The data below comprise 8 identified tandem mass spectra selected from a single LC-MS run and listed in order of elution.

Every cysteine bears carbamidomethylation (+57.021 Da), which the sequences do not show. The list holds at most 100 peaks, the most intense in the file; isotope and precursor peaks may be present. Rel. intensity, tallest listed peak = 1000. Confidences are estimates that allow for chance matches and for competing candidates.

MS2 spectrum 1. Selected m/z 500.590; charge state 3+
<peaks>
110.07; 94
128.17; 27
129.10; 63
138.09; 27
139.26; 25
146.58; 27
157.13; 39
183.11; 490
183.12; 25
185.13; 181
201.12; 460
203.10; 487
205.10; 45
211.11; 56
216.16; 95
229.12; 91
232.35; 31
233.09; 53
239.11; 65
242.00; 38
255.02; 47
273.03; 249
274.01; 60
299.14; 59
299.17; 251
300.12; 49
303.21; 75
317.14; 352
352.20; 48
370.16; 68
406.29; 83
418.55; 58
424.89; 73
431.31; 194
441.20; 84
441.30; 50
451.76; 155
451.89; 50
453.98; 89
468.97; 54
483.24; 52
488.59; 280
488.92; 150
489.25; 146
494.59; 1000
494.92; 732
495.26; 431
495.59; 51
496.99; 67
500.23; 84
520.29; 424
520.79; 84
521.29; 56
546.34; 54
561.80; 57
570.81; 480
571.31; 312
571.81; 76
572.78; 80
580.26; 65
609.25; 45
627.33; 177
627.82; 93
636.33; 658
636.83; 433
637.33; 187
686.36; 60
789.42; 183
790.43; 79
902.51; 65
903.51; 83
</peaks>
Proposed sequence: EVMTHINEDKRK (0.99)
Peak identities:
ion	m/z
prec-H2O+++	494.59
prec-H2O+++ 13C	494.92
y10++	636.33
y9++	570.81
a2	201.12
y10++ 13C	636.83
prec-H2O+++ 13C2	495.26
y8++	520.29
y9++ 13C	571.31
y3	431.31
y10++ 13C2	637.33
y6	789.42
y10-H2O++	627.33
y7++	451.76
y3++	216.16
imm. H	110.07
y10-H2O++ 13C	627.82
b2	229.12
y8++ 13C	520.79
y6 13C	790.43
y2	303.21
int. MTH	370.16
b5-H2O	580.26
y7	902.51
int. TH	239.11
y1-H2O	129.10
y9-H2O++	561.80
y8++ 13C2	521.29
b2-H2O	211.11
int. MT	233.09
int. MTHI	483.24
prec-H2O+++ 13C3	495.59
int. THI	352.20
int. MT-CO	205.10

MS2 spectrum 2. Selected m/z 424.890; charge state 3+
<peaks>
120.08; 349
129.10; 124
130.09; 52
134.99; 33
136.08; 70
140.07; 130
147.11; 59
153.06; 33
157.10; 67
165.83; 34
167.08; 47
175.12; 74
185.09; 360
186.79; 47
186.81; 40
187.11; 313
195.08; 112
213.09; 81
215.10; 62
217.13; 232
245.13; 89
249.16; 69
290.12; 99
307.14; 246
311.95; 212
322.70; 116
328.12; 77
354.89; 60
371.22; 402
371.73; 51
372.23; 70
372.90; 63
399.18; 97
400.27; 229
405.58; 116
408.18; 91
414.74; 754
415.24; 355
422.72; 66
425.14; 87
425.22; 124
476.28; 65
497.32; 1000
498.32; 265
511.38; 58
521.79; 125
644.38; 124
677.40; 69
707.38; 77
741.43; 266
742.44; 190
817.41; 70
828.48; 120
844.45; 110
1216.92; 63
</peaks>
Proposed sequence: ETDVSPFPPRK (0.99)
Peak identities:
ion	m/z
y4	497.32
y7++	414.74
y6++	371.22
int. SP	185.09
y7++ 13C	415.24
imm. F	120.08
int. VS	187.11
y6	741.43
y4 13C	498.32
int. PF-CO	217.13
y3	400.27
y6 13C	742.44
y9++	521.79
y5	644.38
y1-H2O	129.10
y7	828.48
y5++	322.70
int. DVSP	399.18
int. PF	245.13
b2-H2O	213.09
b3-H2O	328.12
y4++	249.16
int. SP-CO	157.10
int. DV	215.10
y1	147.11
y1-NH3	130.09
y6++ 13C	371.73
int. SP-H2O	167.08

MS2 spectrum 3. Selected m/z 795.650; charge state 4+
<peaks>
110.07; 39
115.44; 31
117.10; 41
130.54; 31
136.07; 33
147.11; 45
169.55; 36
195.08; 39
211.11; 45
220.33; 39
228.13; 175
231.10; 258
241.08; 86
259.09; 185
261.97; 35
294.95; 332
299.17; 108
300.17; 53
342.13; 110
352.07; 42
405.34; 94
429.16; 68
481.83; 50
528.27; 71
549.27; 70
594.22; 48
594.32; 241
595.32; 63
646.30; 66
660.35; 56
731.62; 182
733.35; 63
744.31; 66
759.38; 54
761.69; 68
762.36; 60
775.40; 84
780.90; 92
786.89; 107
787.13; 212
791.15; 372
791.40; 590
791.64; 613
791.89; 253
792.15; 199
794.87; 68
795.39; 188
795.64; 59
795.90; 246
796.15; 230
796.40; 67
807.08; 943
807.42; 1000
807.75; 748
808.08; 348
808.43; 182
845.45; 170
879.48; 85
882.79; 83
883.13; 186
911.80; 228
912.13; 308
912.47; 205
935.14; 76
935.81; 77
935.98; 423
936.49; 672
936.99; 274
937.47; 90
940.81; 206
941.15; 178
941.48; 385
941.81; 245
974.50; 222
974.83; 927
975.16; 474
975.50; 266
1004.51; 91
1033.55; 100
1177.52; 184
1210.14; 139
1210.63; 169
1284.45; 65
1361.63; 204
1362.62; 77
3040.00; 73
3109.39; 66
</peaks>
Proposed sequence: EETSSNLPGKEHPGRPPSSPTDATIGQYVK (0.90)
Peak identities:
ion	m/z
y23+++ 13C	807.42
y23+++	807.08
y23+++ 13C2	807.75
y18++ 13C	936.49
prec-NH3++++ 13C	791.64
prec-NH3++++	791.40
y18++	935.98
y27+++ 13C2	941.48
prec-H2O++++	791.15
y23+++ 13C3	808.08
y26+++ 13C	912.13
y18++ 13C2	936.99
a2	231.10
prec-NH3++++ 13C2	791.89
y27+++ 13C3	941.81
y5	594.32
y26+++	911.80
y28+++	974.50
y27+++	940.81
y26+++ 13C2	912.47
prec-NH3++++ 13C3	792.15
y25+++ 13C	883.13
b2	259.09
y27+++ 13C	941.15
int. NL	228.13
b3-H2O	342.13
int. IGQ	299.17
y15++	780.90
y19++	1004.51
b2-H2O	241.08
y8	879.48
y25+++	882.79
int. PGKEH	549.27
b4-H2O	429.16
b12-H2O++	646.30
b7-NH3	744.31
y5 13C	595.32
prec++++	795.64
y1	147.11
imm. H	110.07
imm. Y	136.07

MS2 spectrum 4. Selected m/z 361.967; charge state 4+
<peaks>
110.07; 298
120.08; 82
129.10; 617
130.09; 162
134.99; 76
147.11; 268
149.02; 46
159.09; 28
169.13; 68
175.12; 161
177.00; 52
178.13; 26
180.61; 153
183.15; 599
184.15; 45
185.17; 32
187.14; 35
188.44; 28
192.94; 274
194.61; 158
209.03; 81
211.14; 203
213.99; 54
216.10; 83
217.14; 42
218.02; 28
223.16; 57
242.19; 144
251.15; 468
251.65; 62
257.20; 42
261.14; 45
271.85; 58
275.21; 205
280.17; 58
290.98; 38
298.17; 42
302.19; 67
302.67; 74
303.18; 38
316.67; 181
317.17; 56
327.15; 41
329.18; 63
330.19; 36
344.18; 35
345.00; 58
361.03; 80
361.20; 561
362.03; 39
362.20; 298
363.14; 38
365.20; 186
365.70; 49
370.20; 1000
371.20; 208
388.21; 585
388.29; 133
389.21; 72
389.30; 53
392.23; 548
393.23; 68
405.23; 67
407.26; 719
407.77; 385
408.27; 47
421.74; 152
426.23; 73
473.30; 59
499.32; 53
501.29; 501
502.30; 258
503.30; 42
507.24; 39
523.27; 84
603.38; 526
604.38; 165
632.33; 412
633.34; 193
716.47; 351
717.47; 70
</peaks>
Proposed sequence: HIHLMPLSQIKK (0.99)
Peak identities:
ion	m/z
b3-H2O	370.20
y7++	407.26
y1-H2O	129.10
int. PL-CO	183.15
b3	388.21
y5	603.38
b4	501.29
b2	251.15
b5	632.33
y7++ 13C	407.77
y6	716.47
imm. H	110.07
y1	147.11
b4 13C	502.30
b3-H2O 13C	371.20
y2	275.21
int. PL	211.14
b5 13C	633.34
b6++	365.20
b5++	316.67
y5 13C	604.38
y1-NH3	130.09
b3++	194.61
b7++	421.74
int. IK	242.19
y3	388.29
int. SQ	216.10
int. PLSQ	426.23
b3 13C	389.21
y6 13C	717.47
y5++	302.19
int. LSQ	329.18
a4	473.30
int. PLS-H2O	280.17
y7+++	271.85
a2	223.16
b5++ 13C	317.17
y3 13C	389.30
y4-NH3	499.32
b6++ 13C	365.70
y7++ 13C2	408.27
int. PL-CO 13C	184.15
y2-H2O	257.20
int. PLS	298.17
b4 13C2	503.30

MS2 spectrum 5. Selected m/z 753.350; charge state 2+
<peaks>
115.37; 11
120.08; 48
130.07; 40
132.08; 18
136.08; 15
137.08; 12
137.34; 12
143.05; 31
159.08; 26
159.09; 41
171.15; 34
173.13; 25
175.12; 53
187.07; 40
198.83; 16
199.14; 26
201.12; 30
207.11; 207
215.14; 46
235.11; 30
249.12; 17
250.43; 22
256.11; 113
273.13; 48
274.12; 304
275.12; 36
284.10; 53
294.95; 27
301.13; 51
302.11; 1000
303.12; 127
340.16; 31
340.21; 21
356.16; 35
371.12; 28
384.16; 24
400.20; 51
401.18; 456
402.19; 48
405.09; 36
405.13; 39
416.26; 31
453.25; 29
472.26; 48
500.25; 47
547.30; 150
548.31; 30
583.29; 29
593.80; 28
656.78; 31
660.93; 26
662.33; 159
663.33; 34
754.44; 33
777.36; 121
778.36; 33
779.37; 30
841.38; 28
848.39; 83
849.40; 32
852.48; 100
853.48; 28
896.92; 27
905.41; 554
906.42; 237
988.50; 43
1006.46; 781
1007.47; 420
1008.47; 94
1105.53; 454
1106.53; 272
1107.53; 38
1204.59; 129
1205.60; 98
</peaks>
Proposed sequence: N(deam)WVVTGADDMQIR (0.90)
Peak identities:
ion	m/z
b2	302.11
y9	1006.46
y8	905.41
b3	401.18
y10	1105.53
y9 13C	1007.47
a2	274.12
y10 13C	1106.53
y8 13C	906.42
y5	662.33
y4	547.30
y11	1204.59
b2 13C	303.12
y6	777.36
y11 13C	1205.60
y9 13C2	1008.47
y7	848.39
b2-H2O	284.10
y1	175.12
a4	472.26
b3 13C	402.19
b4	500.25
imm. W	159.09
int. AD	187.07
y10 13C2	1107.53
a2 13C	275.12
y5 13C	663.33
int. VV-CO	171.15
y6 13C	778.36
y7 13C	849.40
y3	416.26
y4 13C	548.31
int. VT	201.12
b5-H2O	583.29
y11-H2O++	593.80
int. TG	159.08
int. VV	199.14
int. VT-CO	173.13
b3-NH3	384.16

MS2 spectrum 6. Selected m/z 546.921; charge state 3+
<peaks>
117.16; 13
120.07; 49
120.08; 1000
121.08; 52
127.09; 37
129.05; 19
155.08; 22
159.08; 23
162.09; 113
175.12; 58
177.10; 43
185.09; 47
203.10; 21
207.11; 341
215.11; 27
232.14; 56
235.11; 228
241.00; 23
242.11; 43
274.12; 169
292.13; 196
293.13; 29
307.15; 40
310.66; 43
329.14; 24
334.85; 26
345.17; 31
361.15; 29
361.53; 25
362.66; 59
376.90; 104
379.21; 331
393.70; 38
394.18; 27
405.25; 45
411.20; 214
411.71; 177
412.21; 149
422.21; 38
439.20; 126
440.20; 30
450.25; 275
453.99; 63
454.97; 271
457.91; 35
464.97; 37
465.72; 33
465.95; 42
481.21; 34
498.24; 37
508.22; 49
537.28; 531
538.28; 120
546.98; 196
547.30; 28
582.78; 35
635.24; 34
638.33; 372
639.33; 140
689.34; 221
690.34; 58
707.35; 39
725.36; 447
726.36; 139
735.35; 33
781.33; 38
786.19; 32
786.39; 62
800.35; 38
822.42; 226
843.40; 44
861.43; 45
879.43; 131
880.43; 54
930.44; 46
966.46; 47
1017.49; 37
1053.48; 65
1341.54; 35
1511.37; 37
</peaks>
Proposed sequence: FSGFFSSGPSTSAFGR (0.99)
Peak identities:
ion	m/z
imm. F	120.08
y5	537.28
y7	725.36
y6	638.33
a2	207.11
y3	379.21
y4	450.25
b2	235.11
y8	822.42
a4	411.20
b3	292.13
b3-H2O	274.12
y6 13C	639.33
y7 13C	726.36
y9	879.43
b4	439.20
y5 13C	538.28
y1	175.12
y2	232.14
y9 13C	880.43
imm. F 13C	121.08
y10	966.46
int. PS	185.09
y9-H2O	861.43
y6-H2O++	310.66
int. SGP	242.11
y7-H2O	707.35
int. GP-CO	127.09
b4 13C	440.20
y2-NH3	215.11
int. SSGP	329.14
int. SA	159.08
int. GP	155.08

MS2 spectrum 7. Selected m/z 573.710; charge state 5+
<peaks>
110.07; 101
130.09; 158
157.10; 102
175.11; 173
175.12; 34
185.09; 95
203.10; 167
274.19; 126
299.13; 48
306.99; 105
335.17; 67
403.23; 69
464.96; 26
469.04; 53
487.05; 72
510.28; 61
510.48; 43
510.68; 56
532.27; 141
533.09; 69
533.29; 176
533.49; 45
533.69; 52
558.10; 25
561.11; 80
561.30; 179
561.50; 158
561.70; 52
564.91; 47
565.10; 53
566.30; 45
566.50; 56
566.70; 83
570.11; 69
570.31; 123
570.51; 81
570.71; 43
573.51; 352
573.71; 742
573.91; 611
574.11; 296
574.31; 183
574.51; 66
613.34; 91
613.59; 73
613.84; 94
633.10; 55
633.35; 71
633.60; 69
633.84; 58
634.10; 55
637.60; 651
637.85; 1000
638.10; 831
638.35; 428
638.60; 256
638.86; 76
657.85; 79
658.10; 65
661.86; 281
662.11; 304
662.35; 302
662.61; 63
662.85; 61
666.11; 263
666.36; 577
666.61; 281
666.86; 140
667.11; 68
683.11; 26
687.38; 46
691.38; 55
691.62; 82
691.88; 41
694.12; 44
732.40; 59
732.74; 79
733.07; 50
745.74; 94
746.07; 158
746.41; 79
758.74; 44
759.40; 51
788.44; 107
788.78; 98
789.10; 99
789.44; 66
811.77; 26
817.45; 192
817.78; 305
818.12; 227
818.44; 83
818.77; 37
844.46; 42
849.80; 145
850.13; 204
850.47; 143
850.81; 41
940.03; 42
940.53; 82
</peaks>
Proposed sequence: TTNPSKYIRFIYNRVVLEHEEVR with an M+1 precursor (0.90)
Peak identities:
ion	m/z
prec^5 13C	573.71
prec^5 13C2	573.91
prec^5	573.51
y19+++ 13C	817.78
prec^5 13C3	574.11
y19+++ 13C2	818.12
y20+++ 13C	850.13
y19+++	817.45
y21^5 13C	533.29
a2	175.11
b2	203.10
y17+++ 13C	746.07
y20+++	849.80
y20+++ 13C2	850.47
y4	532.27
y2	274.19
prec-NH3^5 13C	570.31
y18+++	788.44
imm. H	110.07
y18+++ 13C	788.78
b2-H2O	185.09
y17+++	745.74
y19+++ 13C3	818.44
prec-NH3^5 13C2	570.51
y17+++ 13C2	746.41
b18+++ 13C	732.74
y10++	633.35
y3	403.23
prec-NH3^5	570.11
y21^5	533.09
y5++	335.17
y20^5	510.28
b18+++	732.40
y10++ 13C	633.84
y20^5 13C2	510.68
y16+++	691.38
y21^5 13C3	533.69
b18+++ 13C2	733.07
b3-H2O	299.13
y21^5 13C2	533.49
y20^5 13C	510.48
prec-NH3^5 13C3	570.71
y20+++ 13C3	850.81
y1	175.12

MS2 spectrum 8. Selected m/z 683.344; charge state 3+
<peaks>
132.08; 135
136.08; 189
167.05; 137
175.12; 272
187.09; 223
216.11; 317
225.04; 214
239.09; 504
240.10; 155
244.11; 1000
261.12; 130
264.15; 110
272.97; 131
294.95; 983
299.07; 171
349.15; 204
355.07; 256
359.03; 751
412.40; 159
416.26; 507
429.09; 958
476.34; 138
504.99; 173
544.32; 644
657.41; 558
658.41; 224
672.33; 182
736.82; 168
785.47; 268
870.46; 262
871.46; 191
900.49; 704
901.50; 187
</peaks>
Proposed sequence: GWVDTIYNAQN(deam)QLQQLR (0.95)
Peak identities:
ion	m/z
b2	244.11
y7	900.49
y4	544.32
y5	657.41
y3	416.26
a2	216.11
y1	175.12
y6	785.47
y5 13C	658.41
int. YNA	349.15
imm. Y	136.08
b6	672.33
y4-NH3++	264.15

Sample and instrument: The sample was prepared from Homo sapiens. Protein cleavage by trypsin. The fragments were produced by HCD.